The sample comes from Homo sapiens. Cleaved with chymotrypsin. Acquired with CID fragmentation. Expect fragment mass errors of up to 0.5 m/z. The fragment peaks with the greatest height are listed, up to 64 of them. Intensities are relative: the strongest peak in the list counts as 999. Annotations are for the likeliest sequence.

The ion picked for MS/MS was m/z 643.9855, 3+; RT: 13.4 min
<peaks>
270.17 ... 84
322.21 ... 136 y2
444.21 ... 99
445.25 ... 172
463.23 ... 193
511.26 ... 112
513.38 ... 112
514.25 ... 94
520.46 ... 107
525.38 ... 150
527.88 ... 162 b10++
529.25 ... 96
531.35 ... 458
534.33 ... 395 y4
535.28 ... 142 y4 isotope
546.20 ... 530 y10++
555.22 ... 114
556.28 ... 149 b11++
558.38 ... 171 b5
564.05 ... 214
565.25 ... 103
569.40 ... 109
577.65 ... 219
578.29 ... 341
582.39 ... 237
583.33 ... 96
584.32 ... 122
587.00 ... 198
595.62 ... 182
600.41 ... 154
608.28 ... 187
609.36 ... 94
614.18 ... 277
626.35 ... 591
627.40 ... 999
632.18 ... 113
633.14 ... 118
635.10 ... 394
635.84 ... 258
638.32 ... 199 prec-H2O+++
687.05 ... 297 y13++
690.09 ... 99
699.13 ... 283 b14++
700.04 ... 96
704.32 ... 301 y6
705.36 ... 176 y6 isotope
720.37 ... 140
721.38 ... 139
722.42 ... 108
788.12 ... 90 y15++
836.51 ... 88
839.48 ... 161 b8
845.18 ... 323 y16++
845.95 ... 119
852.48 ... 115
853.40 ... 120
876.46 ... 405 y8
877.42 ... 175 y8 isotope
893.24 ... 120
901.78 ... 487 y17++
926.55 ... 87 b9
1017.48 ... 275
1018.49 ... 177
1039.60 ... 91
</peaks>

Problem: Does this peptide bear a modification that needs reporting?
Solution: No, none.

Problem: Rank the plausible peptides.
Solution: KLNSDGSHSKGDGIPDRF [secure]

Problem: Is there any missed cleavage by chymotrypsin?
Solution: 1 found, after L2.

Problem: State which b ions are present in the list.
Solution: b5, b8, b9, b10, b11 and b14.